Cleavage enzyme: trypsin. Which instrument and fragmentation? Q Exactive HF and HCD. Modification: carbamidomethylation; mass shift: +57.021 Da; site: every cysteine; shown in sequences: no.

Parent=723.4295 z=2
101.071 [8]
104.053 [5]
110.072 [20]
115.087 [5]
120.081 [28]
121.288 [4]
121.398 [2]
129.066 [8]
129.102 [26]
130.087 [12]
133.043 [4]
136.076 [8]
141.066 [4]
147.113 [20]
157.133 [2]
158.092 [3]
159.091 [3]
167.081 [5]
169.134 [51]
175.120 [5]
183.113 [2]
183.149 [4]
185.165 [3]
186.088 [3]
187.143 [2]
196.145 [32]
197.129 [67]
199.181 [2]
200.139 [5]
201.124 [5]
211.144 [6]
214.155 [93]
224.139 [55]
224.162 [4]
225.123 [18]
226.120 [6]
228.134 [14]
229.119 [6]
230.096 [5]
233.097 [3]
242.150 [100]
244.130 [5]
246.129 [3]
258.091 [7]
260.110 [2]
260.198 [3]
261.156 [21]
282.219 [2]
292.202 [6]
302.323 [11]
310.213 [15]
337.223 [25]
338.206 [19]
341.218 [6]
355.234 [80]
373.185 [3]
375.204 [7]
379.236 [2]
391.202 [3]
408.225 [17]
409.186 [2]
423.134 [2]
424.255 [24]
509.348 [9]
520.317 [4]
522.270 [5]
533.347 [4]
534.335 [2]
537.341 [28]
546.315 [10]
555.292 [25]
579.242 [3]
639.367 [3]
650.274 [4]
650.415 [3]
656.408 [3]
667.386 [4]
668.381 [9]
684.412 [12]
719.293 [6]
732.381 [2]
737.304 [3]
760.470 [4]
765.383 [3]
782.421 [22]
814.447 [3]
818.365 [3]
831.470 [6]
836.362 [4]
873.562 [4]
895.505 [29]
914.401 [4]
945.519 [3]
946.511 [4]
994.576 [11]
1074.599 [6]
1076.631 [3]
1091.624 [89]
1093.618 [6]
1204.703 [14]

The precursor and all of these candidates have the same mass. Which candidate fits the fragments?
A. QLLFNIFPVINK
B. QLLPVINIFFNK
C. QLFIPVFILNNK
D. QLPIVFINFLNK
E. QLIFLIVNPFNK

B - QLLPVINIFFNK.

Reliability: confident, 99%
Ion assignments: {"y1 +K": 147.11, "y2 +N": 261.16, "y3 +F": 408.23, "y4 +F": 555.29, "y5 +I": 668.38, "y6 +N": 782.42, "y7 +I": 895.51, "y8 +V": 994.58, "y9 +P": 1091.62, "y9²⁺": 546.32, "y10 +L": 1204.70, "b2 +QL": 242.15, "b3 +L": 355.23, "y1-H2O": 129.10, "y1-NH3": 130.09, "y2-NH3": 244.13, "y9-NH3": 1074.60, "b2-H2O": 224.14, "b2-NH3": 225.12, "b3-H2O": 337.22, "b3-NH3": 338.21, "b5-H2O": 533.35, "b7-H2O": 760.47, "b8-H2O": 873.56, "a1": 101.07, "a2": 214.16, "internal PV-CO": 169.13, "internal LP-CO": 183.15, "internal PV": 197.13, "internal IN-CO": 200.14, "internal LP": 211.14, "internal IN": 228.13, "internal LPV": 310.21, "internal INI": 341.22, "internal NIF": 375.20, "internal FFN": 409.19, "internal PVIN": 424.26, "internal NIFF": 522.27, "internal PVINI": 537.34, "internal PVINIF": 684.41, "immonium F": 120.08}